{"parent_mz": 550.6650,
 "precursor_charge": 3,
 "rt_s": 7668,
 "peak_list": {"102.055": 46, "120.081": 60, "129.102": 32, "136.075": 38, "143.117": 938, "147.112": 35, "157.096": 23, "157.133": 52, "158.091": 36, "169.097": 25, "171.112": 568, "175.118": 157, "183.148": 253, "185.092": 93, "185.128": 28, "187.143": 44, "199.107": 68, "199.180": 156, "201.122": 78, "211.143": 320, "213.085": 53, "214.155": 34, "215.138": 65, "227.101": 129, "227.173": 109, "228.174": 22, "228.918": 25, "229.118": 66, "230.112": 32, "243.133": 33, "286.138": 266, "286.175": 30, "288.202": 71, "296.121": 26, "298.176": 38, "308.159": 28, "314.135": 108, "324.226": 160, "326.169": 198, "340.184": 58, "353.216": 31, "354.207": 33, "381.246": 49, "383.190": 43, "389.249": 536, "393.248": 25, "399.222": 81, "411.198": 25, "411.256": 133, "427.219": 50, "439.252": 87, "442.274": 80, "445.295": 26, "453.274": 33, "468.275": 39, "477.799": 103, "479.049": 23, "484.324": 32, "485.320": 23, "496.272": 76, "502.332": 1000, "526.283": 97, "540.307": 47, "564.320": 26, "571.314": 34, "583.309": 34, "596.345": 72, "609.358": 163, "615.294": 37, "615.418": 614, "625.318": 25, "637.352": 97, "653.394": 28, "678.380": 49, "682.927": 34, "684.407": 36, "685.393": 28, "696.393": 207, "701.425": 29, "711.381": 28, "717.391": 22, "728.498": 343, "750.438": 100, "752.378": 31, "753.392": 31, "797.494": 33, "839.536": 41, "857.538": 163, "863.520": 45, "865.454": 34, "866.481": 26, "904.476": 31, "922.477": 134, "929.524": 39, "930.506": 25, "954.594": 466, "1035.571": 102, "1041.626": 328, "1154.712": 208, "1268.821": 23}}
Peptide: GLDPLLSPELLLTLR
Probability correct: 0.99
Modified residues: none
Chemical formula: C76H132N18O22
Error: -1.9 ppm
Matched intensity: 83%
Stretches of unproven order: G1-L2
Marked peaks: Imm-E (102.055) | a2 (143.117) | SP-CO internal (157.096) | y1-NH3 (158.091) | b2 (171.112) | y1 (175.118) | PL-CO internal (183.148) | SP internal (185.092) | LT-CO internal (187.143) | PE-CO internal (199.107) | LL-CO internal (199.180) | LS internal (201.122) | PL internal (211.143) | DP internal (213.085) | LT internal (215.138) | PE internal (227.101) | LL internal (227.173) | LD internal (229.118) | EL internal (243.133) | b3 (286.138) | y2 (288.202) | SPE-H2O internal (296.121) | LSP internal (298.176) | SPE internal (314.135) | PLL internal (324.226) | LDP internal (326.169) | PEL internal (340.184) | b4 (383.190) | y3 (389.249) | PLLS internal (411.256) | LSPE internal (427.219) | LDPL internal (439.252) | y8++ (477.799) | y4-H2O (484.324) | b5 (496.272) | y4 (502.332) | b6 (609.358) | y5 (615.418) | PLLSPE internal (637.352) | b7-H2O (678.380) | y12++ (682.927) | b7 (696.393) | y6 (728.498) | y7-H2O (839.536) | y7 (857.538) | b9-H2O (904.476) | b9 (922.477) | y8 (954.594) | b10 (1035.571) | y9 (1041.626) | y10 (1154.712)

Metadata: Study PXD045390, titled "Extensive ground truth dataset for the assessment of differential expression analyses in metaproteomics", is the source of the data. Proteins were proteolysed with trypsin. Run on Orbitrap Exploris 480, fragmented with HCD.